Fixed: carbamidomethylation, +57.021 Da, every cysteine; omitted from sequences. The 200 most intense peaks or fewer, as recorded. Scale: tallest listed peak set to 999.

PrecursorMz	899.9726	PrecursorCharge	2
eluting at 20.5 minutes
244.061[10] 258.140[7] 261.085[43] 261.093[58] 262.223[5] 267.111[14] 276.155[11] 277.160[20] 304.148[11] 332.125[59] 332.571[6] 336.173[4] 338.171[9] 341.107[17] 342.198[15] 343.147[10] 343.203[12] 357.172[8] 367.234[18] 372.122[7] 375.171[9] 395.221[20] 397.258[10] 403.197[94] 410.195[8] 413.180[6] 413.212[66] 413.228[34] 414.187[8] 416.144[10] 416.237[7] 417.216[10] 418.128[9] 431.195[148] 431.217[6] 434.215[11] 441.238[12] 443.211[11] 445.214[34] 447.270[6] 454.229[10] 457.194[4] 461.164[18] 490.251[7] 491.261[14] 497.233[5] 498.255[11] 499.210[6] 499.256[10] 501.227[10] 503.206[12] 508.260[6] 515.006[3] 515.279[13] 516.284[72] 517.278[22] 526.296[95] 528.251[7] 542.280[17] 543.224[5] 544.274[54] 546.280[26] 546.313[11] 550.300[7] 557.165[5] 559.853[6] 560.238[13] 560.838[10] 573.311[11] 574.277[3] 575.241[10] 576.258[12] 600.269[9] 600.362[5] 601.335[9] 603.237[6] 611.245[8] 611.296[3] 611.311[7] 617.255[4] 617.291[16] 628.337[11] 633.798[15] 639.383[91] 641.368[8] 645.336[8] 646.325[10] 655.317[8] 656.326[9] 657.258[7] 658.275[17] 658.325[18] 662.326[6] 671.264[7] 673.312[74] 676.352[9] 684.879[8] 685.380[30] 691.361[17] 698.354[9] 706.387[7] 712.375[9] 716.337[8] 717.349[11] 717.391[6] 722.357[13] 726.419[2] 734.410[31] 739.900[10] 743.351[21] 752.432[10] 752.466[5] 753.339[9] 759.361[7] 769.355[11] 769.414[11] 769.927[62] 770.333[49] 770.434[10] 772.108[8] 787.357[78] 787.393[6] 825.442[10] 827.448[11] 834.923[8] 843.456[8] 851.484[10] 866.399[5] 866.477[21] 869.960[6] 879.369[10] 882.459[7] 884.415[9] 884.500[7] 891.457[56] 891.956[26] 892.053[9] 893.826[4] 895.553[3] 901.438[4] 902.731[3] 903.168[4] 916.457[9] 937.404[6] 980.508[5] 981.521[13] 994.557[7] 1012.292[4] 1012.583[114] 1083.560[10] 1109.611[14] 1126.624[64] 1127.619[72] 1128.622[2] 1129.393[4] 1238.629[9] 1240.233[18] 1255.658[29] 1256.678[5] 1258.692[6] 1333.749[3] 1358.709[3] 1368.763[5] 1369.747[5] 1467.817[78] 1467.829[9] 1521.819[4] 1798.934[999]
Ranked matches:
#1 MEAVLENPYILIHEK - 0.99
Modifications: none | Elemental formula: C82H131N19O24S | Precursor error: -1.6 ppm | Protein's organism: Akkermansia muciniphila | Observed mass: 1797.931 Da | Termini: one end was not made by the enzyme
Marked peaks:
* 258.140 = y2-H2O
* 261.093 = b2
* 276.155 = y2
* 332.125 = b3
* 342.198 = int. VLE
* 357.172 = int. LEN
* 403.197 = a4
* 413.180 = b4-H2O
* 413.212 = y3
* 431.195 = b4
* 454.229 = int. LENP
* 516.284 = a5
* 526.296 = y4
* 544.274 = b5
* 628.337 = y10²⁺
* 639.383 = y5
* 655.317 = b6-H2O
* 673.312 = b6
* 676.352 = y11-NH3²⁺
* 684.879 = y11²⁺
* 734.410 = y12²⁺
* 752.466 = y6
* 769.355 = b7-H2O
* 769.927 = y13²⁺
* 770.333 = b7-NH3
* 770.434 = y13²⁺ isotope
* 787.357 = b7
* 825.442 = y14-H2O²⁺
* 866.399 = b8-H2O
* 884.415 = b8
* 891.457 = prec-NH3²⁺
* 891.956 = prec-NH3²⁺ isotope
* 994.557 = y8-H2O
* 1012.583 = y8
* 1109.611 = y9-NH3
* 1126.624 = y9
* 1127.619 = y9 isotope
* 1128.622 = y9 2nd isotope
* 1238.629 = y10-NH3
* 1255.658 = y10
* 1368.763 = y11
* 1467.817 = y12
* 1521.819 = y13-NH3
* 1798.934 = prec

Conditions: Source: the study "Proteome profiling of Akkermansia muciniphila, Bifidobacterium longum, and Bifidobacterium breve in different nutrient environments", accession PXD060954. The sample comes from Akkermansia muciniphila ATCC BAA-835. Cleaved with trypsin. The experiment used timsTOF Pro as its mass spectrometer.